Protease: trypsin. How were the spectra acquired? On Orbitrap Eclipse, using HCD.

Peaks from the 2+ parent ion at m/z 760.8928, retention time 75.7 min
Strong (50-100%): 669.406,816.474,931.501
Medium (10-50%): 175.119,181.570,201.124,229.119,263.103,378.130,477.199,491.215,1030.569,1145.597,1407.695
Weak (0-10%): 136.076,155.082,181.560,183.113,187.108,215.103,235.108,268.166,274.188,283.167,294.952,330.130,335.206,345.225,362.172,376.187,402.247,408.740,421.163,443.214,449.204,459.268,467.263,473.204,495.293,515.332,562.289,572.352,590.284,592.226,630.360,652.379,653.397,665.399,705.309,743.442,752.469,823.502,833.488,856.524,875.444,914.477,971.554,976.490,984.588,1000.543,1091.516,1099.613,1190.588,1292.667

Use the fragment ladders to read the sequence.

The neutral mass of the precursor (m/z 760.8928, 2+) is 1519.771 Da.

The y series goes from the C-terminus, and its starting value is water plus a proton (19.018):
y1 175.119: +156.101 = R
y? 345.225: +170.106 = possibly A + V, or G + L/I (order not shown)
y? 459.268: +114.043 = N
y? 572.352: +113.084 = L/I
y? 669.406: +97.054 = P
y? 816.474: +147.068 = F
y? 931.501: +115.027 = D
y? 1030.569: +99.068 = V
y? 1145.597: +115.028 = D
y? 1292.667: +147.070 = F
y? 1407.695: +115.028 = D
Gap between the last y ion and the whole peptide (MH+): 113.08 = L/I

Starting from a proton (1.007), the b series reads from the N-terminus:
b2 229.119: +228.112 = possibly D + L/I, or E + V, or M + P (order not shown)
b3 376.187: +147.068 = F
b4 491.215: +115.028 = D
b5 590.284: +99.069 = V
b6 705.309: +115.025 = D

Putting the steps together: LDFDVDFPLN{170.106}R. This is not a full sequence. Mass does not tell L from I, so L stands for either.

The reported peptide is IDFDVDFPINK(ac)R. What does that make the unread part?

K(ac) weighs 170.106, for the gap of 170.106.
Calculated mass 1519.767 Da; observed 1519.771 Da.

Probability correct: 99%
Ions assigned: 669.406 [y5], 931.501 [y7], 816.474 [y6], 378.130 [int DFD], 1030.569 [y8], 1145.597 [y9], 229.119 [b2], 491.215 [b4], 263.103 [int DF], 477.199 [int DFDV], 175.119 [y1], 201.124 [a2], 1407.695 [y11], 235.108 [int DF-CO], 1292.667 [y10], 459.268 [y3], 187.108 [int DV-CO], 376.187 [b3], 652.379 [y5-NH3], 362.172 [int FDV], 572.352 [y4], 215.103 [int DV], 330.130 [int DVD], 345.225 [y2], 495.293 [int PINK(ac)], 562.289 [a5], 705.309 [b6], 473.204 [b4-H2O], 914.477 [y7-NH3], 590.284 [b5], 408.740 [y6(2+)]